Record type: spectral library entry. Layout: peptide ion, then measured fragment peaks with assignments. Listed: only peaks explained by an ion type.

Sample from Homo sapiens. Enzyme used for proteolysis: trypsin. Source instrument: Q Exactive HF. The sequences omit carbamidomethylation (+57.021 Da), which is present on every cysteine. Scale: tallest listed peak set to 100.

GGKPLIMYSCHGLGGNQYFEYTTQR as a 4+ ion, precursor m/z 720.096
211.145; I=14.4 "internal PL"
226.119; I=8.6 "b3-NH3"
249.124; I=9.8 "internal FE-CO"
277.119; I=8.9 "internal FE"
286.151; I=12.1 "y2-NH3"
303.178; I=11.4 "y2"
324.229; I=15.5 "internal PLI"
404.224; I=17.3 "y3"
453.283; I=18.0 "b5"
505.275; I=36.3 "y4"
566.367; I=36.0 "b6"
668.338; I=74.4 "y5"
697.407; I=11.8 "b7"
764.872; I=10.3 "b15^2+"
765.368; I=10.9 "b15^2+ isotope"
779.367; I=15.2 "y6-H2O"
797.380; I=75.1 "y6"
821.896; I=16.8 "b16^2+"
885.926; I=14.4 "b17^2+"
886.422; I=17.4 "b17^2+ isotope"
944.448; I=100.0 "y7"
1107.509; I=18.5 "y8"
Reliability: 99%